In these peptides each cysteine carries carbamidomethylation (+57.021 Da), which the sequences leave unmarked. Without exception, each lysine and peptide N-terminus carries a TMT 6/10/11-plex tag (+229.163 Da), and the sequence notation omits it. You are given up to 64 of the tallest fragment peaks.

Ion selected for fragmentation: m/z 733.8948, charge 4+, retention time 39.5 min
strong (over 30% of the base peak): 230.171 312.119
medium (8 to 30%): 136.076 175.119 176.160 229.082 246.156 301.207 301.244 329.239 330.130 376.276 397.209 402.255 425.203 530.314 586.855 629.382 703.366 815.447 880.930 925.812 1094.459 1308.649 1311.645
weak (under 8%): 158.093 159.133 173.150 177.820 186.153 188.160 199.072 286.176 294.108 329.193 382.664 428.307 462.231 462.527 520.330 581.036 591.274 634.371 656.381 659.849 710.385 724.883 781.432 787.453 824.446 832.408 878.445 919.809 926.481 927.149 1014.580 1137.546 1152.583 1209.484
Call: ATQVGEKPPKDESASEESEAR
Est. probability: 99%
Calculated monoisotopic mass: 2931.5394 Da; Mass error: +3.6 ppm; Intensity explained: 49%; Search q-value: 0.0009; Protein match: Vasodilator-stimulated phosphoprotein (Vasp, P70460); Position in protein: 273-293; Observed mass: 2931.550 Da; Order not shown by the fragments: G5-E6, P9-K10, E12-E16, S18-E19
Peak labels: {"y(1)-17": 158.093, "y(1)": 175.119, "intact tag": 230.171, "y(2)": 246.156, "b(1)": 301.207, "b(2)": 402.255, "y(4)": 462.231, "b(3)": 530.314, "b(7)^2+": 586.855, "y(5)": 591.274, "b(4)": 629.382, "b(16)^3+": 781.432, "a(6)": 787.453, "b(6)": 815.447, "b(17)^3+": 824.446, "y(13)^2+": 832.408, "y(14)^2+": 880.930, "y(10)": 1094.459, "y(17)^2+": 1152.583, "y(11)": 1209.484}
Probably mixed in: VVCDENGSK (2+), giving y(1) 376.276, b(2) 428.307, y(3) 520.330, y(4) 634.371, b(4) 703.366, y(6) 878.445, y(8) 1137.546

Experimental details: The sample material stems from Mus musculus. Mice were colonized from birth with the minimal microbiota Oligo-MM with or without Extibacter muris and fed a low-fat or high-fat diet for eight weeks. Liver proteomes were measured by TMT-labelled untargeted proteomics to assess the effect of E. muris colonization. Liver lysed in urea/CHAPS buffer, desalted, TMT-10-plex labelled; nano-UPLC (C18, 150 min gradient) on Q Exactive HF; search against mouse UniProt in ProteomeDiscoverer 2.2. Recorded for this sample: material: liver. Protein cleavage by trypsin. What were the spectra measured on? Q Exactive HF.